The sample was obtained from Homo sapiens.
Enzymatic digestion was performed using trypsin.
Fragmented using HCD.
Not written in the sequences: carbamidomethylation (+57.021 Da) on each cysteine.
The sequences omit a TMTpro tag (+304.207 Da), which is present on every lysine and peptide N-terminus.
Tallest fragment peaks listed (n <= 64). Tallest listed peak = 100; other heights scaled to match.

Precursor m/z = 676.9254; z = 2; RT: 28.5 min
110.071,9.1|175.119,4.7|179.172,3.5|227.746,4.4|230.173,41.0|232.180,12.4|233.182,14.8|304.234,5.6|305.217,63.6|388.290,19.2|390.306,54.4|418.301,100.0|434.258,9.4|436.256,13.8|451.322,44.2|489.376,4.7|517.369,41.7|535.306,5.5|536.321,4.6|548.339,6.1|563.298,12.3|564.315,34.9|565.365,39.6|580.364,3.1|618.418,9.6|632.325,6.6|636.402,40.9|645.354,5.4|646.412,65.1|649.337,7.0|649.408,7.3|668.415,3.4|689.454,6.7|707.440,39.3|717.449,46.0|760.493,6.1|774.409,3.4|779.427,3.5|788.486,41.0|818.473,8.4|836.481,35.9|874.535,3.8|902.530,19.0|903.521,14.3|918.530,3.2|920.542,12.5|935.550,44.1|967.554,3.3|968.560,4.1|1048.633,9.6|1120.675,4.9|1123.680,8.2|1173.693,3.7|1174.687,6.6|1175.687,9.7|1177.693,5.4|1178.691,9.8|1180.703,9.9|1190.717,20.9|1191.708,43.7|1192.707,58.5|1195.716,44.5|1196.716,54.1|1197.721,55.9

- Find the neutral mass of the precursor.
  Using (m/z − 1.00728) × 2, the mass is 1351.836 Da.

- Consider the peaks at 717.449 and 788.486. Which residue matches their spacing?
  Gap of 71.037 observed, consistent with residue mass 71.037 for alanine (A).

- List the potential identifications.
  IVEAANK
Chance of being right: 0.99

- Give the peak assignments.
  whole tag (305.217), a1 (390.306), b1 (418.301), y1 (451.322), a2 (489.376), b2 (517.369), y2-NH3 (548.339), y2 (565.365), a3 (618.418), y3 (636.402), b3 (646.412), prec-NH3^2 (668.415), a4 (689.454), y4 (707.440), b4 (717.449), a5 (760.493), b5 (788.486), y5-H2O (818.473), y5 (836.481), a6 (874.535), b6 (902.530), y6-NH3 (918.530), y6 (935.550)